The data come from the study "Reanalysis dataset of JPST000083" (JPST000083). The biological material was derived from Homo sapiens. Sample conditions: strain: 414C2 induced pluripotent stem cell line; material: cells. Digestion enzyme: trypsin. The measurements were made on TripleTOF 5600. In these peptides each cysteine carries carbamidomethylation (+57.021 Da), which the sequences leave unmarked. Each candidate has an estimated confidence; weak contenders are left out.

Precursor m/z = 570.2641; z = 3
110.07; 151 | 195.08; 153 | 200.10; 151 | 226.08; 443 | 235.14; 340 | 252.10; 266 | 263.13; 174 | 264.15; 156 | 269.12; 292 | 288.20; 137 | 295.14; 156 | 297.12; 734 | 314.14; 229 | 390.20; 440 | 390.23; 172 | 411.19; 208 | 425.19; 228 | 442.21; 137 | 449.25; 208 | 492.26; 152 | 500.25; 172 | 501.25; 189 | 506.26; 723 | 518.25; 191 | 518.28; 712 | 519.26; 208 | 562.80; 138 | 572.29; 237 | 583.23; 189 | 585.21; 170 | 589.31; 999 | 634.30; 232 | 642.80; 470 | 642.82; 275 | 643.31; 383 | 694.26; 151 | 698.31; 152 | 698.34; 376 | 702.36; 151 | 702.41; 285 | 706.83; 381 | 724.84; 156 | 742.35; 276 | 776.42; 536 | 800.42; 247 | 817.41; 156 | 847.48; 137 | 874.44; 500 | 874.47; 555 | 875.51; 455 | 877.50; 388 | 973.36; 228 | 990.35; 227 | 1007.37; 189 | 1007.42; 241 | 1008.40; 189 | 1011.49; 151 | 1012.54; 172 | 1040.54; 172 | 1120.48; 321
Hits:
1. [Gln->pyro-Glu]-QNAQCLHGDIAQSQR, 99%
Mass error: -2.5 ppm | Matched intensity: 47% | Cleavages seen: 11 of 14 | From protein: ATP-dependent RNA helicase DDX50 (DDX50, Q9BQ39) | Protein positions: 413-427 | Organism: Homo sapiens | Neutral mass: 1707.770 Da | Order taken from the database: Q1-N2, S13-R15
Fragment assignments:
110.07; 151 immonium H | 195.08; 153 unassigned | 200.10; 151 int AQ | 226.08; 443 b2 | 235.14; 340 unassigned | 252.10; 266 unassigned | 263.13; 174 unassigned | 264.15; 156 unassigned | 269.12; 292 a3 | 288.20; 137 unassigned | 295.14; 156 unassigned | 297.12; 734 b3 | 314.14; 229 unassigned | 390.20; 440 y3 | 390.23; 172 unassigned | 411.19; 208 unassigned | 425.19; 228 unassigned | 442.21; 137 unassigned | 449.25; 208 unassigned | 492.26; 152 unassigned | 500.25; 172 y4-H2O | 501.25; 189 y4-NH3 | 506.26; 723 y9^2 | 518.25; 191 unassigned | 518.28; 712 y4 | 519.26; 208 unassigned | 562.80; 138 y10^2 | 572.29; 237 unassigned | 583.23; 189 unassigned | 585.21; 170 b5 | 589.31; 999 y5 | 634.30; 232 y11-NH3^2 | 642.80; 470 unassigned | 642.82; 275 y11^2 | 643.31; 383 unassigned | 694.26; 151 unassigned | 698.31; 152 y12-NH3^2 | 698.34; 376 unassigned | 702.36; 151 unassigned | 702.41; 285 unassigned | 706.83; 381 y12^2 | 724.84; 156 unassigned | 742.35; 276 y13^2 | 776.42; 536 unassigned | 800.42; 247 unassigned | 817.41; 156 y7 | 847.48; 137 unassigned | 874.44; 500 y8 | 874.47; 555 unassigned | 875.51; 455 unassigned | 877.50; 388 unassigned | 973.36; 228 unassigned | 990.35; 227 unassigned | 1007.37; 189 unassigned | 1007.42; 241 b9 | 1008.40; 189 unassigned | 1011.49; 151 y9 | 1012.54; 172 unassigned | 1040.54; 172 unassigned | 1120.48; 321 b10